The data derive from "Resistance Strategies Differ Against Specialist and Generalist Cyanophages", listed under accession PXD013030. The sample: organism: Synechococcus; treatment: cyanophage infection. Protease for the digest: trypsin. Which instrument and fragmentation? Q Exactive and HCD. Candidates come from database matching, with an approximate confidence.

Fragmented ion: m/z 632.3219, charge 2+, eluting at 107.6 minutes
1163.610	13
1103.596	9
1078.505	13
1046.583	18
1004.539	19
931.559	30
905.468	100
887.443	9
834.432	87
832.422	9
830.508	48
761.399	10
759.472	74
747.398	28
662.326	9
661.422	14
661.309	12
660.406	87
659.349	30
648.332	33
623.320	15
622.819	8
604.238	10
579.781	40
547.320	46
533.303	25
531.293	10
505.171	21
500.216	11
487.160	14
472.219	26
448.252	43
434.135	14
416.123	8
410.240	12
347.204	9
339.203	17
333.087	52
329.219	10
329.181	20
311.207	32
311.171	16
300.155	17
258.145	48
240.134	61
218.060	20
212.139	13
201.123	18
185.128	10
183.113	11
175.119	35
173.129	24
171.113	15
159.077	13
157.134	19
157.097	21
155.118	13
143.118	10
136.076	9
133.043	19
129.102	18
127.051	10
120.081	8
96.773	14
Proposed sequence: C[Carbamidomethyl]GDTAVLVTATR (very strong)
Modifications: carbamidomethylation on C1
Calculated monoisotopic mass: 1262.6289 Da
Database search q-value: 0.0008
Cleavage: one end was not made by the enzyme
Order taken from the database: A10-T11
Annotation:
1163.610	13 <?>
1103.596	9 <y11>
1078.505	13 <?>
1046.583	18 <y10>
1004.539	19 <?>
931.559	30 <y9>
905.468	100 <?>
887.443	9 <?>
834.432	87 <?>
832.422	9 <?>
830.508	48 <y8>
761.399	10 <?>
759.472	74 <y7>
747.398	28 <?>
662.326	9 <?>
661.422	14 <?>
661.309	12 <?>
660.406	87 <y6>
659.349	30 <?>
648.332	33 <?>
623.320	15 <parent-H2O^2+>
622.819	8 <?>
604.238	10 <b6>
579.781	40 <?>
547.320	46 <y5>
533.303	25 <?>
531.293	10 <?>
505.171	21 <b5>
500.216	11 <?>
487.160	14 <b5-H2O>
472.219	26 <?>
448.252	43 <y4>
434.135	14 <b4>
416.123	8 <b4-H2O>
410.240	12 <?>
347.204	9 <y3>
339.203	17 <?>
333.087	52 <b3>
329.219	10 <?>
329.181	20 <?>
311.207	32 <?>
311.171	16 <?>
300.155	17 <?>
258.145	48 <?>
240.134	61 <?>
218.060	20 <b2>
212.139	13 <?>
201.123	18 <?>
185.128	10 <?>
183.113	11 <?>
175.119	35 <y1>
173.129	24 <?>
171.113	15 <?>
159.077	13 <?>
157.134	19 <?>
157.097	21 <?>
155.118	13 <?>
143.118	10 <?>
136.076	9 <?>
133.043	19 <a1>
129.102	18 <?>
127.051	10 <?>
120.081	8 <?>
96.773	14 <?>